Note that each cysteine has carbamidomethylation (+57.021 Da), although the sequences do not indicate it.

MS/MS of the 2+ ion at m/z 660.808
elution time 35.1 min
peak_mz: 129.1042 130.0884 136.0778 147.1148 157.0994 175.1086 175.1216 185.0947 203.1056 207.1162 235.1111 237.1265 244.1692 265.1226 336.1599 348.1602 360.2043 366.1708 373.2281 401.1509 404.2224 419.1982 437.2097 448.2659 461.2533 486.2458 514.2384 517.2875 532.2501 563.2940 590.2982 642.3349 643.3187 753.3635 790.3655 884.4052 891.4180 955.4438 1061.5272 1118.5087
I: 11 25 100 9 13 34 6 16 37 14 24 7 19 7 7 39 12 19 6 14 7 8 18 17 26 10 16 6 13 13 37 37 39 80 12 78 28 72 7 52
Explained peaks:
mz,ion
175.1216,y1 +R
360.2043,y3 +GQ
461.2533,y4 +T
590.2982,y5 +E
753.3635,y6 +Y
884.4052,y7 +M
955.4438,y8 +A
1118.5087,y9 +Y
203.1056,b2 +TT
366.1708,b3 +Y
437.2097,b4 +A
185.0947,b2-H2O
348.1602,b3-H2O
419.1982,b4-H2O
175.1086,a2
207.1162,internal-YA-CO
235.1111,internal-YA
237.1265,internal-TY-CO
265.1226,internal-TY
336.1599,internal-TYA
136.0778,Y immonium
Putative peptide: TTYAMYETGQR
Assignment confidence: secure, 99%
Elemental formula: C56H85N15O20S
Intensity explained: 70%
Organism: Brochothrix thermosphacta
Neutral mass: 1319.601 Da
Order taken from the database: G9-Q10

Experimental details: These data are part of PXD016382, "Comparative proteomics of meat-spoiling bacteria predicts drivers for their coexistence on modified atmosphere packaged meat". Sample details: material: bacterial cells; medium: meat simulation medium; time: exponential growth phase. Enzyme: trypsin. The mass spectrometer used was Q Exactive HF-X, with HCD as the fragmentation method.